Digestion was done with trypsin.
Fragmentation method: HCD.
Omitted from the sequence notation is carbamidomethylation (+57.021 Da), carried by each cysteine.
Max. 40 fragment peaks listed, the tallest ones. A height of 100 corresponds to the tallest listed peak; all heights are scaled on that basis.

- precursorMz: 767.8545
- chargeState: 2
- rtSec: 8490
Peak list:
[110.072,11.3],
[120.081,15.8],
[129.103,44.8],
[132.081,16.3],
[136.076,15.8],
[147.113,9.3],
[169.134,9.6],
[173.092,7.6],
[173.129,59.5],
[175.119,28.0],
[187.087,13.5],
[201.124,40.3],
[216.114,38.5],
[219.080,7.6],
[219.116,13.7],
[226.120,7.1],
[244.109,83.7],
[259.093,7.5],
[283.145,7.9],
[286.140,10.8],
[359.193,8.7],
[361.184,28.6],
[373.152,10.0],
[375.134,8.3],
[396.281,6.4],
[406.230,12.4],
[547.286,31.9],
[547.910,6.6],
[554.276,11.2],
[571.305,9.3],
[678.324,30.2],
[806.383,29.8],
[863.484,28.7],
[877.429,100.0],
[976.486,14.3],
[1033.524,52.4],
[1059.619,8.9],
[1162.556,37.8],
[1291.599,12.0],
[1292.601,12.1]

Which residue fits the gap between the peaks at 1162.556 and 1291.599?
Peak-to-peak difference 129.043; matches glutamate (E), residue mass 129.043.

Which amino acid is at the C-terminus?
Arginine [R].

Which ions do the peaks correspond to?
175.12,y1 +R
361.18,y3 +GQ[+0.9840]
547.29,y5 +SV
678.32,y6 +M
806.38,y7 +Q
877.43,y8 +A
976.49,y9 +V
1033.52,y10 +G
1162.56,y11 +E
1291.60,y12 +E
244.11,b2 +GW
373.15,b3 +E
216.11,a2
219.08,internal MS
259.09,internal EE
286.14,internal EGV
1292.60,y12 iso1

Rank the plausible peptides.
* GWEEGVAQMSVGQ[+0.9840]R (confidence 0.99)

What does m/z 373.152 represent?
The signal at m/z 373.152 corresponds to b3, namely the first 3 residues (GWE), charge 1+.

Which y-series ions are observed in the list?
y1, y3, y5, y6, y7, y8, y9, y10, y11 and y12.